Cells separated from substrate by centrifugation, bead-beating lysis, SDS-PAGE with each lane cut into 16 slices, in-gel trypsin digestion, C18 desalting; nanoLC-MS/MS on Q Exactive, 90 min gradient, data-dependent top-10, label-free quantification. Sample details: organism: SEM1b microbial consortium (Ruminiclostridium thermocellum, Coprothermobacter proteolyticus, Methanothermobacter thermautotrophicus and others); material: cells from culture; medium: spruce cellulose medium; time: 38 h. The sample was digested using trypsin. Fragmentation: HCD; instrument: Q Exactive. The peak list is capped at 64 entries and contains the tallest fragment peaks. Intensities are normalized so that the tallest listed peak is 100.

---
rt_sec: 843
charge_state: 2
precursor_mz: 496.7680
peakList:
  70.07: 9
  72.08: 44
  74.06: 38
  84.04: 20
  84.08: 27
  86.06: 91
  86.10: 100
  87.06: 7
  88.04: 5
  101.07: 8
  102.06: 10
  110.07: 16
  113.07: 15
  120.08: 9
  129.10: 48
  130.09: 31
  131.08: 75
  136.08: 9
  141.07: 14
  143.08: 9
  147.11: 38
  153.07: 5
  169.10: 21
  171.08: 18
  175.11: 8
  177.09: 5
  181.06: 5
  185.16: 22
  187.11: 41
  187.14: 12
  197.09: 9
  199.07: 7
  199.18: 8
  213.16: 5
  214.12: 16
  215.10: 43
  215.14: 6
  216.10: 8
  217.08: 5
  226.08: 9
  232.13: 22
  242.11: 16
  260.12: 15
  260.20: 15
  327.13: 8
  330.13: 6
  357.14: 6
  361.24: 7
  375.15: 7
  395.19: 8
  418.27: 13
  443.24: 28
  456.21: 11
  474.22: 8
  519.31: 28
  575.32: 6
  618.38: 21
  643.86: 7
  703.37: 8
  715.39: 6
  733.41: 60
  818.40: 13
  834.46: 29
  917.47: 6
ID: (+57.02)-TTDVTGTIK
Match confidence: medium, 80%
Not ruled out: none of these (very low, 20%)
Identified fragments: 72.08 immonium V, 74.06 immonium T, 84.08 immonium K-NH3, 86.10 immonium L/I, 88.04 immonium D, 129.10 y1-H2O, 130.09 y1-NH3, 131.08 a1, 147.11 y1, 187.11 internal DV-CO, 187.14 internal TI-CO, 199.07 internal TD-H2O, 215.10 internal DV, 215.14 internal TI, 217.08 internal TD, 232.13 a2, 242.11 b2-H2O, 260.12 b2, 260.20 y2, 357.14 b3-H2O, 361.24 y3, 375.15 b3, 418.27 y4, 456.21 b4-H2O, 474.22 b4, 519.31 y5, 618.38 y6, 715.39 y7-H2O, 733.41 y7, 834.46 y8